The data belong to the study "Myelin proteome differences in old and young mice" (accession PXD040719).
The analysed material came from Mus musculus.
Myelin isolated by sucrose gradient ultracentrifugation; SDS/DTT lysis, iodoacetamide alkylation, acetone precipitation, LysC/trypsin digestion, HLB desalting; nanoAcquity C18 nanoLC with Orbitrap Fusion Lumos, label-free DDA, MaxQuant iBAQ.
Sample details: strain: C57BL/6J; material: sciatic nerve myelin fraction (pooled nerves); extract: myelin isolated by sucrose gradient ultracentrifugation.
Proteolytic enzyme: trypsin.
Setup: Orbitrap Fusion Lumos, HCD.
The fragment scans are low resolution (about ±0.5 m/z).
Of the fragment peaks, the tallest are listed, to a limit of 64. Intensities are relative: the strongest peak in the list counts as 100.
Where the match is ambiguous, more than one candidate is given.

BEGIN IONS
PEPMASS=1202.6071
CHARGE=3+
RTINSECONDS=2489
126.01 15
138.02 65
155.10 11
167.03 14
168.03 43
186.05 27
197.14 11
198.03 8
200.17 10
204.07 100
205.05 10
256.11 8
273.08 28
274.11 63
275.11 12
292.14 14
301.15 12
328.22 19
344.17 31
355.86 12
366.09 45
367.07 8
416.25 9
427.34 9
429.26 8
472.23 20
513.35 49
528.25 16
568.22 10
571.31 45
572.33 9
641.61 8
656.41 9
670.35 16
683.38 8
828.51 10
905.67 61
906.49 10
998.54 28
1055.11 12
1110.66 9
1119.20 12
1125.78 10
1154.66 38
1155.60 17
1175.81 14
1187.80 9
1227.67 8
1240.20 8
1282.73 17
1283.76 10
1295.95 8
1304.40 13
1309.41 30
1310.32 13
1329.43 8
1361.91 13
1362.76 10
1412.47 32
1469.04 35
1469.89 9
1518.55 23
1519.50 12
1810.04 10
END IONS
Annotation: 416.25: y4, 513.35: y5 +P, 683.38: y7 +GL, 1154.66: y12, 1282.73: y13 +K, 641.61: y13^2+, 1810.04: y18, 905.67: y18^2+, 998.54: y19^2+ +W, 1055.11: y20^2+ +L, 1119.20: y21^2+ +Q, 1175.81: y22^2+ +L, 1240.20: y23^2+ +E, 1304.40: y24^2+ +Q, 1361.91: y25^2+ +D, 1412.47: y26^2+ +T, 1469.04: y27^2+ +L, 1518.55: y28^2+ +V, 273.08: b3 +(carb)-TAG, 344.17: b4 +A, 472.23: b5 +Q, 571.31: b6 +V, 670.35: b7 +V, 301.15: y3-H2O, 572.33: b6 isotope, 1155.60: y12 isotope, 1283.76: y13 isotope
Sequences that fit:
* (carb)-TAGAQVVLTDQELQLWPSDLDKPSASEGLPPGSR - highly likely, 90%
Molecular formula: C156H249N43O55
Monoisotopic mass: 3604.8009 Da
Mass error: -0.4 ppm
Cleavages seen: 19 of 33
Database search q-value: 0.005
From protein: 2',3'-cyclic-nucleotide 3'-phosphodiesterase (Cnp, P16330)
Taxon: Mus musculus
Order not shown by the fragments: T1-G3, P17-D21, P23-E27, G28-L29, P31-R34